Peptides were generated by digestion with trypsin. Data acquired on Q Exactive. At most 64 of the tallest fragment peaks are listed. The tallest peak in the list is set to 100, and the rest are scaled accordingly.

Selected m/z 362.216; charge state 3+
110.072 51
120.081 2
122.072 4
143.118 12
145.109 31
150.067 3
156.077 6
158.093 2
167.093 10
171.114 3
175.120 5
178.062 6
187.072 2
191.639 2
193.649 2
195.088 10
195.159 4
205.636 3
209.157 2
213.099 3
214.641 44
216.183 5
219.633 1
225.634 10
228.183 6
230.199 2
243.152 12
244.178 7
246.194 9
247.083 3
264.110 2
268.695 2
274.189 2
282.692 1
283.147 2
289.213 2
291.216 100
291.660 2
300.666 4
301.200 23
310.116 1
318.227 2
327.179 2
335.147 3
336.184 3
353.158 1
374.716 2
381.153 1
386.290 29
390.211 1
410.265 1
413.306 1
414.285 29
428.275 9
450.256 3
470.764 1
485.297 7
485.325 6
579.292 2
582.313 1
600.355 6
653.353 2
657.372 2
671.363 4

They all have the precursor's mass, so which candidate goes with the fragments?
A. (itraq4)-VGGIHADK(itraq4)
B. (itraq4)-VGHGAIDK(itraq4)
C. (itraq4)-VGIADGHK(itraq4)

Answer: C

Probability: 0.99
Annotation: y1 = 291.216, Imm-H = 110.072, y2++ = 214.641, cleaved tag = 145.109, a3 = 386.290, b3 = 414.285, b2 = 301.200, y3++ = 243.152, int GI-CO = 143.118, int GH = 195.088, int GH-CO = 167.093, y2 = 428.275, b1 = 244.178, y3 = 485.297, b4 = 485.325, b5 = 600.355, a1 = 216.183, y4++ = 300.666, y5 = 671.363, int GI = 171.114, y5++ = 336.184, y5-H2O++ = 327.179, int AD = 187.072, y5-H2O = 653.353, y1-NH3 = 274.189, y4-H2O++ = 291.660, b6 = 657.372, y2-H2O = 410.265, int DGH = 310.116, int ADGH = 381.153, y4-H2O = 582.313